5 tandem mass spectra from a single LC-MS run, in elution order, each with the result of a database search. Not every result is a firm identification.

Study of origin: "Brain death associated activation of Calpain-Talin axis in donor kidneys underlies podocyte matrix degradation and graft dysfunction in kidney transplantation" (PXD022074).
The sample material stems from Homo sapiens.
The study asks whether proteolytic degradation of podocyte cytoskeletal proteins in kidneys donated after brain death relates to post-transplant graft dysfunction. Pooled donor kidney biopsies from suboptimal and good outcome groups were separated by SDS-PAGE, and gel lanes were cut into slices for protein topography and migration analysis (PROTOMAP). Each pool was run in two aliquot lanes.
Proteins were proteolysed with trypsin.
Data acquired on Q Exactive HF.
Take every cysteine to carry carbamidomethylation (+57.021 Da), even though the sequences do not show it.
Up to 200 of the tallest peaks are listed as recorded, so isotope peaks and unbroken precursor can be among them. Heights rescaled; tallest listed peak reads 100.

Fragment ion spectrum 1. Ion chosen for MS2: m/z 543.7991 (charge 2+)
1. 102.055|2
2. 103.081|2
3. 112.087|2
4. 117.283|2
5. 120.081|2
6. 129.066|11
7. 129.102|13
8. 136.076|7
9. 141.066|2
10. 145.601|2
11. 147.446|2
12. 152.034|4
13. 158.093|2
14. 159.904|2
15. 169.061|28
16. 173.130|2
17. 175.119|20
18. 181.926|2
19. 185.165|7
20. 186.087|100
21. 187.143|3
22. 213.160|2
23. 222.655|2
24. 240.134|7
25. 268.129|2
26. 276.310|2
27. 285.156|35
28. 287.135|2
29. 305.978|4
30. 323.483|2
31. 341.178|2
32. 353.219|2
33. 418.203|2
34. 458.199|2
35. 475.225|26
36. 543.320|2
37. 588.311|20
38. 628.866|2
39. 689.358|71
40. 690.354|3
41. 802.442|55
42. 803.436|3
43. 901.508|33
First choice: QGVDIEAARK
Probability correct: 40%
Could also be: QGVIDEAARK, 20%; none of these, 40%
The peaks leave doubt about the order of one residue pair.
Measured neutral mass: 1085.584 Da
Assigned peaks (first sequence):
- 802.442: y7
- 901.508: y8
- 186.087: b2
- 285.156: b3
- 129.102: y1-H2O
- 169.061: b2-NH3
- 268.129: b3-NH3
- 158.093: a2
- 102.055: immonium E
- 112.087: immonium R-NH3

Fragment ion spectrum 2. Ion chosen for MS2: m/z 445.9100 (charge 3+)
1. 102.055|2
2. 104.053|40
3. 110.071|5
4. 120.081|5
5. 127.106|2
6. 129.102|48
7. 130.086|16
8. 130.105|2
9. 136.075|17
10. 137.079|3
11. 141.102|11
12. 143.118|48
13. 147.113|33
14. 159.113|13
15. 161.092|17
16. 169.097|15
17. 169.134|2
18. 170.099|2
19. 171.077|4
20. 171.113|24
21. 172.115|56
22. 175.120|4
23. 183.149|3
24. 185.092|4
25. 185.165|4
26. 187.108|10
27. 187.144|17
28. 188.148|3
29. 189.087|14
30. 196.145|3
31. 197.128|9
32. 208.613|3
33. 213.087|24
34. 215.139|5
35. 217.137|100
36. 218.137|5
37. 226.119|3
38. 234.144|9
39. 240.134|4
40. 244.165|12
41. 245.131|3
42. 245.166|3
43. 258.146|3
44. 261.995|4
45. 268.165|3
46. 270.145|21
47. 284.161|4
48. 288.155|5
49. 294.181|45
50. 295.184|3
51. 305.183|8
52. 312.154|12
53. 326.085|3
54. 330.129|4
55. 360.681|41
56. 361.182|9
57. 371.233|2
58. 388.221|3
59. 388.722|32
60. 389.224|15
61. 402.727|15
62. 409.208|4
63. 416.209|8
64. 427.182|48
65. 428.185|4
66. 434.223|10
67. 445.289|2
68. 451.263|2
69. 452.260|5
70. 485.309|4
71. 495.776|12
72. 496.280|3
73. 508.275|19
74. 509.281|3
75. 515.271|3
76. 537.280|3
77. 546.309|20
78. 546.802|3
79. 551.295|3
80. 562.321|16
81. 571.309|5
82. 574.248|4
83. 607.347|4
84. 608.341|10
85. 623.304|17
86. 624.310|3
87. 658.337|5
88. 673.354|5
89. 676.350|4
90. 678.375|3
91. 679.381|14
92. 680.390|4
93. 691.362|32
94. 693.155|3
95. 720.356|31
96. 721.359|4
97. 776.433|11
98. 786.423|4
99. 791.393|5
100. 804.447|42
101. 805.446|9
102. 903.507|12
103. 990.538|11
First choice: MITSVLEKEASK
Probability correct: 99%
Formula: C57H102N14O20S | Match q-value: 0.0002 | Measured neutral mass: 1334.708 Da | Stretches of unproven order: M1-I2
Assigned peaks:
- 147.113: y1
- 234.144: y2
- 305.183: y3
- 434.223: y4
- 562.321: y5
- 691.362: y6
- 804.447: y7
- 402.727: y7^2+
- 903.507: y8
- 452.260: y8^2+
- 990.538: y9
- 495.776: y9^2+
- 546.309: y10^2+
- 245.131: b2
- 129.102: y1-H2O
- 130.086: y1-NH3
- 288.155: y3-NH3
- 416.209: y4-H2O
- 208.613: y4-H2O^2+
- 673.354: y6-H2O
- 786.423: y7-H2O
- 217.137: a2
- 102.055: immonium E
- 104.053: immonium M
- 130.105: y1-H2O M+1
- 496.280: y9^2+ M+1
- 805.446: y7 M+1
Likely interfering peptide: VAPDVDFK/2 at m/z 445.73, with b2 171.113, b3 268.165, y2 294.181, y3 409.208, y4 508.275, y5 623.304, y6 720.356, y7 791.393

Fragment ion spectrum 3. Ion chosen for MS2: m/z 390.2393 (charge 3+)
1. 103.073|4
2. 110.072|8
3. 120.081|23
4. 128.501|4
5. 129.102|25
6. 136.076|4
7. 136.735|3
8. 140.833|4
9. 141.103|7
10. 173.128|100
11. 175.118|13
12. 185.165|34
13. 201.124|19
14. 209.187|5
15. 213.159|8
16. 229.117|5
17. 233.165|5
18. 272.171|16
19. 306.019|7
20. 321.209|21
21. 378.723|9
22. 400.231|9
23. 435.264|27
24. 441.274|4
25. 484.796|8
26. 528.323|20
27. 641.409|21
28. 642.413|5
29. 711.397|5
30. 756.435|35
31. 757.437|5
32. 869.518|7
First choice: SLVLDLKQPR
Probability correct: 99%
Formula: C52H93N15O15 | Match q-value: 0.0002 | Measured neutral mass: 1167.696 Da | Stretches of unproven order: S1-L2
Assigned peaks:
- 175.118: y1
- 272.171: y2
- 400.231: y3
- 528.323: y4
- 641.409: y5
- 321.209: y5^2+
- 756.435: y6
- 378.723: y6^2+
- 869.518: y7
- 435.264: y7^2+
- 484.796: y8^2+
- 201.124: b2
- 173.128: a2
- 185.165: internal-LV-CO
- 213.159: internal-LV
- 229.117: internal-LD
- 642.413: y5 M+1
- 757.437: y6 M+1

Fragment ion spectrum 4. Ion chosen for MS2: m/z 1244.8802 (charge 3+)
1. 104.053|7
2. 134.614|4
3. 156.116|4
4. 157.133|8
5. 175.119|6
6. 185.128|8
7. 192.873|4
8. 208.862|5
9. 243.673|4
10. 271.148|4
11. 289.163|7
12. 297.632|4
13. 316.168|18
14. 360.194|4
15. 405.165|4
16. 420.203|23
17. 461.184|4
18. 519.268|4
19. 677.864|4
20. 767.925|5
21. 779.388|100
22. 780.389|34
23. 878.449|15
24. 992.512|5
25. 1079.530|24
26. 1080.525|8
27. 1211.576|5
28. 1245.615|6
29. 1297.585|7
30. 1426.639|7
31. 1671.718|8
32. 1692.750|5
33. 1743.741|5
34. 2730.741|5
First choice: AIMMASQSLMCGHQDVMVAGGMESMSNVPYVMNR
Probability correct: 90%
Formula: C152H250N44O49S8 | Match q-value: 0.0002 | Measured neutral mass: 3731.619 Da | Stretches of unproven order: A1-I2, M4-A19, G20-M22, S24-M25, P29-Y30
Assigned peaks:
- 175.119: y1
- 289.163: y2
- 420.203: y3
- 519.268: y4
- 779.388: y6
- 878.449: y7
- 992.512: y8
- 1079.530: y9
- 1297.585: y11
- 1426.639: y12
- 1671.718: y15
- 185.128: b2
- 316.168: b3
- 1743.741: b16-NH3
- 157.133: a2
- 360.194: internal-VPY
- 405.165: internal-LMC
- 104.053: immonium M
- 780.389: y6 M+1
- 1080.525: y9 M+1

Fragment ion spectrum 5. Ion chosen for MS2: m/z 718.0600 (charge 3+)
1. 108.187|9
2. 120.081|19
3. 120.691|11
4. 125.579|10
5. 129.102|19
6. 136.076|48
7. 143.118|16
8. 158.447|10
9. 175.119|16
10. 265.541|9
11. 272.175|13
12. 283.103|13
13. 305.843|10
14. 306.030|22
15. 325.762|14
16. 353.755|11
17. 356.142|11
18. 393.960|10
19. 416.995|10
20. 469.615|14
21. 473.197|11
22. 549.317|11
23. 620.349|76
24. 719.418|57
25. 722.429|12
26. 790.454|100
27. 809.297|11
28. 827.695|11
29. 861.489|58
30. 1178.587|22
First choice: GKFIYITPEELAAVANFIR
Probability correct: 90%
Formula: C102H158N24O27 | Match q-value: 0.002 | Measured neutral mass: 2151.158 Da | Stretches of unproven order: G1-I6, T7-E10, A13-V14, N16-I18
Assigned peaks:
- 175.119: y1
- 549.317: y4
- 620.349: y5
- 790.454: y7
- 861.489: y8
- 722.429: b6
- 1178.587: b10
- 356.142: internal-PEE
- 120.081: immonium F
- 136.076: immonium Y